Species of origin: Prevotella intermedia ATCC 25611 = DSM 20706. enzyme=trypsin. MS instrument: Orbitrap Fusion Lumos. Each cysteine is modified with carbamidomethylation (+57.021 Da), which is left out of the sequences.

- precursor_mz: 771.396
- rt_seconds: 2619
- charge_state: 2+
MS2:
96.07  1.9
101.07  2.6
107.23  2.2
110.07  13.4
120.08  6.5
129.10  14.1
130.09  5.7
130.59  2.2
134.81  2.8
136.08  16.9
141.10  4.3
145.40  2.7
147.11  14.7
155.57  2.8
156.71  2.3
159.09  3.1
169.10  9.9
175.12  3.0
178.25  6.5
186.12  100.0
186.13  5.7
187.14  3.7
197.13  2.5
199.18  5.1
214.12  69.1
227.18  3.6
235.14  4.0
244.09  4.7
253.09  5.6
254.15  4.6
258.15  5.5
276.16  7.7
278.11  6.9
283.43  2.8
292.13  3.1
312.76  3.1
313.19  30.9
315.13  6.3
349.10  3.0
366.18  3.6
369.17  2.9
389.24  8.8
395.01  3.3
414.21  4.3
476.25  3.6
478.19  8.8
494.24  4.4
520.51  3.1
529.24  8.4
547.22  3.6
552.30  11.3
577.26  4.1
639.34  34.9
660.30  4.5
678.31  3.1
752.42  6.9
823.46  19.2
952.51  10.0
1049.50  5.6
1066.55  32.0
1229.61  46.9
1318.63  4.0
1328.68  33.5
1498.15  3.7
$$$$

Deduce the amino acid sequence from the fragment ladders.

Precursor neutral mass is 1540.777 Da (m/z 771.396, charge state 2+).

Start at 19.018 (water plus a proton) and follow the y series from the C-terminus:
y1 147.11: +128.09 = K
y2 276.16: +129.05 = E
y3 389.24: +113.08 = L/I
y4 552.30: +163.06 = Y
y5 639.34: +87.04 = S
y6 752.42: +113.08 = L/I
y7 823.46: +71.04 = A
y8 952.51: +129.05 = E
y9 1066.55: +114.04 = N
y10 1229.61: +163.06 = Y
y11 1328.68: +99.07 = V
Remaining mass between the last y ion and MH+: 213.10 = a gap, perhaps G + R, or N + V

b-ion series, N-terminus onward, starting at 1.007 (a proton):
b2 214.12: +213.11 = a gap, perhaps G + R, or N + V
b3 313.19: +99.07 = V
b4 476.25: +163.06 = Y

Combined: <213.11>VYNEALSYLEK. These steps give only the mass of each gap. Mass does not tell L from I, so L stands for either.

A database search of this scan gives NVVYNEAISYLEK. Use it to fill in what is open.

- NV: calculated 213.111, observed 213.11
Peptide mass: 1540.777 Da (calculated).

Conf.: secure, 99%
Peaks accounted for: 129.10 y1-18, 130.09 y1-17, 136.08 imm Y, 147.11 y1, 186.12 a2, 214.12 b2, 244.09 internal-NE, 258.15 y2-18, 276.16 y2, 278.11 internal-YN, 313.19 b3, 315.13 internal-NEA, 389.24 y3, 476.25 b4, 478.19 internal-YNEA, 552.30 y4, 639.34 y5, 752.42 y6, 823.46 y7, 952.51 y8, 1066.55 y9, 1229.61 y10, 1328.68 y11